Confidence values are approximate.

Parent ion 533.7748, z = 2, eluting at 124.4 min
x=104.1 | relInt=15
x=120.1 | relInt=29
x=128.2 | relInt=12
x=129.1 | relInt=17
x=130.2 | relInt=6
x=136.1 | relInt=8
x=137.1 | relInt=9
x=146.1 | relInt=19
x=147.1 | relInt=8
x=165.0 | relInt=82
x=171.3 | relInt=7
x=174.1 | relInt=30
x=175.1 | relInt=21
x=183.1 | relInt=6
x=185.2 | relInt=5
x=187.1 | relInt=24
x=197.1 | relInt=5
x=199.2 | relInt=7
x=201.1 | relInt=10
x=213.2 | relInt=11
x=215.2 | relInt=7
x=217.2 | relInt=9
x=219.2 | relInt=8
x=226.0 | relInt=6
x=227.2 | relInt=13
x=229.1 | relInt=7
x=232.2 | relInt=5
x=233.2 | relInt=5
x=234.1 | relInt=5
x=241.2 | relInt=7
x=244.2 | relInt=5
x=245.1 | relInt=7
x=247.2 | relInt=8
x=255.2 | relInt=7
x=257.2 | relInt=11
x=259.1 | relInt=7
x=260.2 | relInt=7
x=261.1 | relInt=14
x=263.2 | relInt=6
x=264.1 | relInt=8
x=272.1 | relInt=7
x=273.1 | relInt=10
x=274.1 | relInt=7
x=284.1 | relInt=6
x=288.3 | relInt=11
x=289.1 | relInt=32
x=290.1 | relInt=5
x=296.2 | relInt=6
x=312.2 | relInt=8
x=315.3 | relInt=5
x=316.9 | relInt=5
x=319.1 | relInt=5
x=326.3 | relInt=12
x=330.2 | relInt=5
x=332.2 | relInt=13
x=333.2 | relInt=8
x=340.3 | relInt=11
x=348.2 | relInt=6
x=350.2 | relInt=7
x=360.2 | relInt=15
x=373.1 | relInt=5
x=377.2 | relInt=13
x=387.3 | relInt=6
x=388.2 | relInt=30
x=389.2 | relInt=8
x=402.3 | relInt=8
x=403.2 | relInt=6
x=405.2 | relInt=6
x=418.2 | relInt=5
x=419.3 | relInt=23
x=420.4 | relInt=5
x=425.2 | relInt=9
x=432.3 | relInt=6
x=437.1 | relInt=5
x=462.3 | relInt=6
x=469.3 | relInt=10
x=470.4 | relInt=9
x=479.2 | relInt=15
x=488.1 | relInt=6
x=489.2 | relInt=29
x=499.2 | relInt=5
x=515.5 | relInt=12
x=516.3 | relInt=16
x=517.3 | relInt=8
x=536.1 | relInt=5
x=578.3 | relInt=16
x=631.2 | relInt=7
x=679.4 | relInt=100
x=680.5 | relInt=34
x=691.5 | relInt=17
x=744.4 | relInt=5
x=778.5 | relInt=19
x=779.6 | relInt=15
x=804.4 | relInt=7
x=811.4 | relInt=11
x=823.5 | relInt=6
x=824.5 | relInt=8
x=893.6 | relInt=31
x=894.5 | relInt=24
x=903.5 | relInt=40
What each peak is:
y1 175.1
y2 288.3
y3 419.3
y5 679.4
y5++ 340.3
y6 778.5
y7 893.6
b1 174.1
b2 289.1
b3 388.2
y3-NH3 402.3
a1 146.1
a2 261.1
a3 360.2
Imm-M 104.1
Imm-F 120.1
b3 isotope 389.2
y3 isotope 420.4
y5 isotope 680.5
Best candidate: [Delta:H(2)C(2)]-M[Oxidation]DVFLMIR
Probability correct: 90%
Modifications: an acetaldehyde adduct on the N-terminus and oxidation on M1 | Calculated monoisotopic mass: 1065.5351 Da | Precursor error: -0.1 ppm | Precursor neutral mass: 1065.535 Da

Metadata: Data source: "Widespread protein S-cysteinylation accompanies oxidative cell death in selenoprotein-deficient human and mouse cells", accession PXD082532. The study covers Homo sapiens and Mus musculus. Sample details: extract: in-gel tryptic digest. Protease: trypsin. The instrument in this experiment was Orbitrap Fusion Lumos; ions were fragmented by HCD. Fragments were measured at unit resolution, so match them within 0.5 m/z.